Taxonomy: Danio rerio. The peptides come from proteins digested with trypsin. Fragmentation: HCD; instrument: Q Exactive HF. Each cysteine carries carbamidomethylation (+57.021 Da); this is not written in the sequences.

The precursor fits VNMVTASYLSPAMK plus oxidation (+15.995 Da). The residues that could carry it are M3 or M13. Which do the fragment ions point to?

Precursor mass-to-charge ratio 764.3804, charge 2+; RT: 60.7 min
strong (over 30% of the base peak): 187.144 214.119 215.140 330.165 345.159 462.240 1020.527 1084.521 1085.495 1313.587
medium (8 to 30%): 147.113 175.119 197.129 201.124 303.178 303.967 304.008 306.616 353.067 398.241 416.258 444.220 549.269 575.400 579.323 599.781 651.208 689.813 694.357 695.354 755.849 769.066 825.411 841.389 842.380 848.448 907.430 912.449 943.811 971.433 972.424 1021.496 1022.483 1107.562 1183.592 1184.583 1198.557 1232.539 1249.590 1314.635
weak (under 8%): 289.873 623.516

The position is M13, as in VNMVTASYLSPAM[Oxidation]K. b3 at 345.159, y4 at 462.240 and y10 at 1084.521 can be matched with the modification on M13, but not with it on M3.

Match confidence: 0.99
Assignments: 147.113 = y1, 462.240 = y4, 549.269 = y5, 825.411 = y7, 912.449 = y8, 1084.521 = y10, 1183.592 = y11, 1314.635 = y12, 214.119 = b2, 345.159 = b3, 444.220 = b4, 398.241 = y4-CH4SO, 848.448 = y8-CH4SO
Probable co-eluting peptide: TLDLNEM[Oxidation]DYIQR [z=2] - 175.119 = y1, 215.140 = b2, 303.178 = y2, 330.165 = b3, 416.258 = y3, 579.323 = y4, 841.389 = y6